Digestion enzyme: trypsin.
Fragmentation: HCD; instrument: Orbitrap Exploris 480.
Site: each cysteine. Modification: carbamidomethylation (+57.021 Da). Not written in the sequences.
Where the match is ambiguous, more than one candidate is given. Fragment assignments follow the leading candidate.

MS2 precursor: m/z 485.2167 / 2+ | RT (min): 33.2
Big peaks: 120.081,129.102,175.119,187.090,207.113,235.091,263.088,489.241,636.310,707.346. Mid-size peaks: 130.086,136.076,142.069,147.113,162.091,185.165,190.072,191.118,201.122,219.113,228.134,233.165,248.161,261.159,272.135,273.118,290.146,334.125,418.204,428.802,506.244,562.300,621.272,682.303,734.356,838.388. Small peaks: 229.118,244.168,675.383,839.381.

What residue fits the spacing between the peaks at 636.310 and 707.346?
They sit 71.036 apart, and that matches alanine (A) (residue mass 71.037).

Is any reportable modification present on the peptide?
No modification to report.

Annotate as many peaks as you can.
y1 175.119, y2 290.146, y4 418.204, y5 489.241, y6 636.310, y7 707.346, y8 838.388, b2 263.088, b3 334.125, y2-H2O 272.135, y2-NH3 273.118, a2 235.091, AF-CO internal 191.118, AF internal 219.113, imm F 120.081

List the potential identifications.
MMAFAGADR (confidence 99%)

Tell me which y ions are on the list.
y1, y2, y4, y5, y6, y7 and y8.

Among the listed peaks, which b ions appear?
b2 and b3.

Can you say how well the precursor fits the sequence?
With a calculated m/z of 485.2177, the error comes to -2.0 ppm.

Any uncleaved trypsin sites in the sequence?
Count: 0.